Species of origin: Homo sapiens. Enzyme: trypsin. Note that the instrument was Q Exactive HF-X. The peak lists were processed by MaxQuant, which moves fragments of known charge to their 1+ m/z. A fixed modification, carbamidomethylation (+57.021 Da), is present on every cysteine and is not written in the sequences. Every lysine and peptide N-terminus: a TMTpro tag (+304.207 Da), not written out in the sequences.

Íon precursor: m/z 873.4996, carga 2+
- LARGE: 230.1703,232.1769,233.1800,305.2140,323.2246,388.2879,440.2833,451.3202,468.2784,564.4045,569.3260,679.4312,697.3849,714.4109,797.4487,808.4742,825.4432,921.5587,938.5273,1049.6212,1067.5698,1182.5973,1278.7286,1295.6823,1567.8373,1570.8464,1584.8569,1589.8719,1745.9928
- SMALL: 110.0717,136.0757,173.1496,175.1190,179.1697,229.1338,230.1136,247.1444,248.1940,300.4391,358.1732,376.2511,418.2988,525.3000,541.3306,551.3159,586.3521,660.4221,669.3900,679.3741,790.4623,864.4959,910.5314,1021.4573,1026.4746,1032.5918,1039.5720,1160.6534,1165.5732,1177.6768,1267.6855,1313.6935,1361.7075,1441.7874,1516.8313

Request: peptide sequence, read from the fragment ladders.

The precursor appears at m/z 873.4996 with charge 2+; its neutral mass is 1744.985 Da.

y ladder (C-terminus first), start = water + proton (19.018):
y1 451.3202: +432.3024 = K(+304.21)
y2 564.4045: +113.0843 = L/I
y3 679.4312: +115.0267 = D
y4 808.4742: +129.0430 = E
y5 921.5587: +113.0845 = L/I
y6 1049.6212: +128.0625 = Q
y7 1177.6768: +128.0556 = Q
y8 1278.7286: +101.0518 = T
Last y ion to MH+: 467.26 = Y with the terminal +304.21

b ladder, starting at 1.007 for a proton, read from the N-terminus:
b1 468.2784: +467.2711 = Y with the terminal +304.21
b2 569.3260: +101.0476 = T
b3 697.3849: +128.0589 = Q
b4 825.4432: +128.0583 = Q
b5 938.5273: +113.0841 = L/I
b6 1067.5698: +129.0425 = E
b7 1182.5973: +115.0275 = D
b8 1295.6823: +113.0850 = L/I
Beyond the last b ion, up to the whole peptide (MH+, less water): 432.30 = K(+304.21)

Answer: the peptide is YTQQLEDLK, with calculated mass 1744.986 Da. The ladders do not distinguish L from I.

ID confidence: confident, 99%
Peak assignments:
136.0757 imm(Y)
230.1136 internal TQ
305.2140 cleaved tag
358.1732 internal TQQ
440.2833 a1
451.3202 y1
468.2784 b1
541.3306 a2
551.3159 b2-H2O
564.4045 y2
569.3260 b2
669.3900 a3
679.3741 b3-H2O
679.4312 y3
697.3849 b3
790.4623 y4-H2O
797.4487 a4
808.4742 y4
825.4432 b4
864.4959 precursor-H2O²⁺
910.5314 a5
921.5587 y5
938.5273 b5
1032.5918 y6-NH3
1039.5720 a6
1049.6212 y6
1067.5698 b6
1160.6534 y7-NH3
1165.5732 b7-NH3
1177.6768 y7
1182.5973 b7
1267.6855 a8
1278.7286 y8
1295.6823 b8
1745.9928 precursor